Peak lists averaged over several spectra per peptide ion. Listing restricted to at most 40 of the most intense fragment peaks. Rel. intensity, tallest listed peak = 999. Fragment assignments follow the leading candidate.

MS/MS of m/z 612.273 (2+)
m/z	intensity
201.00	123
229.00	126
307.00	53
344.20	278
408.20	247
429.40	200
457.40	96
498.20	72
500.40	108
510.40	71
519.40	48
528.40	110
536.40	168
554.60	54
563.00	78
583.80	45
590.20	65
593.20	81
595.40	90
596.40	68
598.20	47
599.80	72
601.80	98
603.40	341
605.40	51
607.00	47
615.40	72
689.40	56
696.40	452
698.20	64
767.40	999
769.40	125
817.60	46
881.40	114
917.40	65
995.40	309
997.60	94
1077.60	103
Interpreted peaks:
| m/z | ion |
|---|---|
| 767.40 | y6 |
| 696.40 | y5 |
| 603.40 | precursor-18^2 |
| 995.40 | y8 |
| 344.20 | b3 |
| 408.20 | y3 |
| 429.40 | a4 |
| 536.40 | y4 |
| 229.00 | b2 |
| 201.00 | a2 |
| 528.40 | b5 |
| 500.40 | a5 |
| 1077.60 | b9 |
| 457.40 | b4 |
| 563.00 | y9^2 |
| 498.20 | y8^2 |
| 510.40 | b5-18 |
| 917.40 | b8 |
| 307.00 | y2 |
| 519.40 | y4-17 |
Proposed peptide: VEDIAC(+57.02)QTC(+57.02)K
Conf.: high, 99%
Formula: C48H82N14O19S2 | Bonds covered: 9 of 9 | Species: Danio rerio | Residues the ladder does not order: none

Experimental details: Organism of origin: Danio rerio. Peptide fragmentation: CID. MS2 resolution: low (0.5 m/z tolerance).